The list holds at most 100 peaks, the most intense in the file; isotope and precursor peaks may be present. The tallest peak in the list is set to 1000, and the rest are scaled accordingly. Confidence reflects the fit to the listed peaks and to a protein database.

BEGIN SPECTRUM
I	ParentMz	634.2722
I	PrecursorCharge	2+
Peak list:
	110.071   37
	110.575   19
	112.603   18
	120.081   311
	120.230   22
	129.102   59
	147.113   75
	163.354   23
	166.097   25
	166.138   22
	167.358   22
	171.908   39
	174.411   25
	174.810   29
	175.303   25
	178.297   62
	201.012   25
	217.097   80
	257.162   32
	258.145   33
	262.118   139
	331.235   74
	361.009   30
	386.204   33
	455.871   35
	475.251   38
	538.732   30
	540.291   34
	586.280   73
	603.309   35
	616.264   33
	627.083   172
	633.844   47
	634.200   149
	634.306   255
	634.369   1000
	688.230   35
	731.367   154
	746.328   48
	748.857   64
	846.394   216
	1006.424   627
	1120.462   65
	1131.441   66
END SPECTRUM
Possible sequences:
  FNC[Carbamidomethyl]DQQAEQK: confident, 99%
Modified residues: carbamidomethylation on C3; Formula: C51H78N16O20S; Theoretical neutral mass: 1266.5299 Da; Precursor error: -0.0 ppm; Source protein: Capping protein-inhibiting regulator of actin dynamics (CRACD, Q6ZU35); Protein's organism: Homo sapiens; Observed mass: 1266.530 Da
Interpreted peaks: 1006.424 is y8+, 120.081 is Imm-F, 846.394 is y7+, 731.367 is y6+, 262.118 is b2+, 147.113 is y1+, 586.280 is y5-NH3+, 1120.462 is y9+, 129.102 is y1-H2O+, 475.251 is y4+, 603.309 is y5+, 386.204 is y3-H2O+, 258.145 is y2-NH3+, 257.162 is y2-H2O+

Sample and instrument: The sample was sourced from Homo sapiens. The sample: strain: Jurkat T cells with Raji B cells; material: cell lysate; extract: Strep-Tactin affinity purification of PD-1 complexes. Proteins were proteolysed with trypsin. Spectra were acquired on Orbitrap Fusion Lumos. The peak lists were processed by MaxQuant, which moves fragments of known charge to their 1+ m/z.